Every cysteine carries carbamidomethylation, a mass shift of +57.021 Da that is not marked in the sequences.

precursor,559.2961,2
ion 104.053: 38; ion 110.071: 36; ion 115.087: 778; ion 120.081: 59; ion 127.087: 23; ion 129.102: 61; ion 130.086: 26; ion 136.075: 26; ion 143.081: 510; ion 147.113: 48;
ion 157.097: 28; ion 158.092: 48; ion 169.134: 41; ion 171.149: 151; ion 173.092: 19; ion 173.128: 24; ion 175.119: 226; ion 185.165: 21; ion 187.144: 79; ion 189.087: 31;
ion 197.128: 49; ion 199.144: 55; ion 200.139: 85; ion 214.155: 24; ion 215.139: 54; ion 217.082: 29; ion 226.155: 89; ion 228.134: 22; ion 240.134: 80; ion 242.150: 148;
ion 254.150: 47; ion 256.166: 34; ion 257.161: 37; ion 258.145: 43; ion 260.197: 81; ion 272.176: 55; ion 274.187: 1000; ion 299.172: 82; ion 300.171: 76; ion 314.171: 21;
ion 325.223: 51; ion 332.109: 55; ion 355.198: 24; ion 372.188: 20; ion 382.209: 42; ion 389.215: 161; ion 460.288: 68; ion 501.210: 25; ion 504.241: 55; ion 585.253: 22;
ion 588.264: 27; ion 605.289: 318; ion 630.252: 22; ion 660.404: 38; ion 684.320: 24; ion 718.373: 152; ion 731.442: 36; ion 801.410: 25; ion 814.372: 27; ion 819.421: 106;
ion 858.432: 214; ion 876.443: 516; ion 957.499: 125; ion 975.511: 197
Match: [+43.0058]-VVGTITDDVR
Probability: 99%
Modified residues: carbamylation on the N-terminus | Error: +0.1 ppm | Protein: Large ribosomal subunit protein eL18 (RPL18, Q07020) | Protein positions: 82-91 | Organism: Homo sapiens | Residues the ladder does not order: none
What each peak is: y1 = 175.119; y2 = 274.187; y3 = 389.215; y4 = 504.241; y5 = 605.289; y6 = 718.373; y7 = 819.421; y8 = 876.443; y9 = 975.511; b1 = 143.081; b2 = 242.150; b3 = 299.172; y1-NH3 = 158.092; y2-NH3 = 257.161; y3-NH3 = 372.188; y5-NH3 = 588.264; y7-H2O = 801.410; y8-H2O = 858.432; y9-H2O = 957.499; b4-H2O = 382.209; a1 = 115.087; a2 = 214.155; internal-VG-CO = 129.102; internal-VG = 157.097; internal-TI-CO = 187.144; internal-TD-CO = 189.087; internal-TI-H2O = 197.128; internal-TI = 215.139; internal-TD = 217.082; internal-VGT-H2O = 240.134; internal-VGT = 258.145; internal-TDD = 332.109

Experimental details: The biological source of the sample is Homo sapiens. The sample: clinical group: histologically normal; time: adult; material: CD4+ T cells; extract: basic reversed-phase peptide fractionation; method: basic reversed-phase fractionation, LTQ Orbitrap Velos; fraction: 17. Fragmentation technique: HCD.